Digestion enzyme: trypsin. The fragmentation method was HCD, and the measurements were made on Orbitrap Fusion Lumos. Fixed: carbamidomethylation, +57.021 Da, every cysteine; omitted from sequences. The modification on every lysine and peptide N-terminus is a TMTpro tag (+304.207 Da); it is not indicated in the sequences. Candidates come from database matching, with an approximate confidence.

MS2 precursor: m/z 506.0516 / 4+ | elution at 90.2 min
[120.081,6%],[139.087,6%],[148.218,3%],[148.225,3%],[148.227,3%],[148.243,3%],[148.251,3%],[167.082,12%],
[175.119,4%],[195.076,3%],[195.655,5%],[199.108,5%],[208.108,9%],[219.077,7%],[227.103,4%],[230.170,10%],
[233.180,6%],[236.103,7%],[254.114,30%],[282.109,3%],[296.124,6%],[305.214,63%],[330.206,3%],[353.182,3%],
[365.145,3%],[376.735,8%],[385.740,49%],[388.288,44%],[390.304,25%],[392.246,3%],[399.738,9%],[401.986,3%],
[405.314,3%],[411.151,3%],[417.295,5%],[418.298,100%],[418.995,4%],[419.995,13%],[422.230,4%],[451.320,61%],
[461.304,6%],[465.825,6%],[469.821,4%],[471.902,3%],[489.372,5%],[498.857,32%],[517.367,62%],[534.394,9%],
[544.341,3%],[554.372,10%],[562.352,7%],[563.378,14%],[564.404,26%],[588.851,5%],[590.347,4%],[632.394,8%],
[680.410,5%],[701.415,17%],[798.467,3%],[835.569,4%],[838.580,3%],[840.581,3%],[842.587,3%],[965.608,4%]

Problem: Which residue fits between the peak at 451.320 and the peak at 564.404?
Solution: Measured gap 113.084 versus residue mass 113.084: a match to leucine or isoleucine (L/I).

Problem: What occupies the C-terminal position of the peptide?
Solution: K = lysine.

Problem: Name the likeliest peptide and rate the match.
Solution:
  IVDS[Phospho]PEKLK (99%)

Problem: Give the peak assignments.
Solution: b1 (418.298), intact tag (305.214), b2 (517.367), y1 (451.320), y3++ (498.857), y2 (564.404), a1 (390.304), b4-H3PO4 (701.415), y4++ (563.378), y4-H2O++ (554.372), b3 (632.394), int(EK) (562.352), int(PE-CO) (199.108), b7-H3PO4++ (680.410), a2 (489.372), int(PE) (227.103), int(EK-H2O) (544.341), b5-H3PO4 (798.467)